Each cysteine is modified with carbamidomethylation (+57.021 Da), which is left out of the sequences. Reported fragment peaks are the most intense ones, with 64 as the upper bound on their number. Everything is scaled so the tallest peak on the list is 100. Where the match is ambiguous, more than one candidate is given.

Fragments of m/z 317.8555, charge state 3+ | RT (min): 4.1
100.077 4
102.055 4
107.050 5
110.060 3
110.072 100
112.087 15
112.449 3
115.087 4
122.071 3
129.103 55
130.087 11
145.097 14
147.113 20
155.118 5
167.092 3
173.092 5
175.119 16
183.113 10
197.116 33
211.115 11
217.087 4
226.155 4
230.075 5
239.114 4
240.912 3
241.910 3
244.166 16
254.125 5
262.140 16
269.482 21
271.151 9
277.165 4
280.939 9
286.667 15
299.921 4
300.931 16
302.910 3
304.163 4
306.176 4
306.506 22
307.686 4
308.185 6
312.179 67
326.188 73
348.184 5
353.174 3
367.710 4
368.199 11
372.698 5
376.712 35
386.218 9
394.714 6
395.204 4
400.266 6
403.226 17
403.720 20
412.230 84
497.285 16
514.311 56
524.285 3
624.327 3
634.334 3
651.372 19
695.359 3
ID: KATHNRPK 0.99
PTMs: none; Formula: C40H70N16O11; Precursor mass error: +3.9 ppm; Intensity explained: 72%; Organism: Homo sapiens; Neutral mass: 950.545 Da
Assignments:
110.072  imm H
112.087  imm R-NH3
129.103  y1-H2O
130.087  y1-NH3
145.097  internal-AT-CO
147.113  y1
173.092  internal-AT
183.113  b2-NH3
211.115  b4-NH3^2+
226.155  y2-H2O
239.114  internal-TH
244.166  y2
271.151  internal-NR
312.179  precursor-NH3^3+
326.188  y5^2+
367.710  y6-H2O^2+
368.199  y6-NH3^2+
376.712  y6^2+
394.714  b7-NH3^2+
400.266  y3
403.226  b7^2+
403.720  y7-NH3^2+
412.230  y7^2+
497.285  y4-NH3
514.311  y4
651.372  y5

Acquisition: Species sampled: Homo sapiens. Sample conditions: material: cell line; strain: TOV112D. Digest: trypsin. These are HCD spectra.